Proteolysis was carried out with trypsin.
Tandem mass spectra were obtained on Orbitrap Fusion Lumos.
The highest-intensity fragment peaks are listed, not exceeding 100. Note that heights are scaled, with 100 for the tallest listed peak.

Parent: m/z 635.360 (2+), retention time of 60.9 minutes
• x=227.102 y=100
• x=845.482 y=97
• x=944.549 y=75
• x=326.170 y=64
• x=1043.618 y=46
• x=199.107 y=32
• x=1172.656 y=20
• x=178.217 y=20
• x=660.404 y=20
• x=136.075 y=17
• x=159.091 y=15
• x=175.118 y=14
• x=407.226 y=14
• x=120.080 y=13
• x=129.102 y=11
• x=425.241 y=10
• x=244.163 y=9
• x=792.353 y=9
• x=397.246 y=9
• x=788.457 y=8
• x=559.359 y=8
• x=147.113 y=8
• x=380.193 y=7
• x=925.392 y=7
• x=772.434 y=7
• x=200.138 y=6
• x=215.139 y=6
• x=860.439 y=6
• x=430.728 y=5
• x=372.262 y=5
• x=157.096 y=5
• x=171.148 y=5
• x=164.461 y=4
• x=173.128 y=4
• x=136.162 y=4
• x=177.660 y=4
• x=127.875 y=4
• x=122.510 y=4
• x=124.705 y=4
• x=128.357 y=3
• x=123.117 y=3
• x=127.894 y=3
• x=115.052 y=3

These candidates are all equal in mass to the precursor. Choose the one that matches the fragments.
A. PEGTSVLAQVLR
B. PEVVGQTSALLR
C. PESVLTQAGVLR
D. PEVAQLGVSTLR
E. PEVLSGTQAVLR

Result: B, PEVVGQTSALLR.

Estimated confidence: confident
Peak labels:
175.118: y1+
559.359: y5+
660.404: y6+
788.457: y7+
845.482: y8+
944.549: y9+
1043.618: y10+
1172.656: y11+
227.102: b2+
326.170: b3+
425.241: b4+
407.226: b4-H2O+
199.107: a2+
397.246: a4+
129.102: internal VG-CO
157.096: internal VG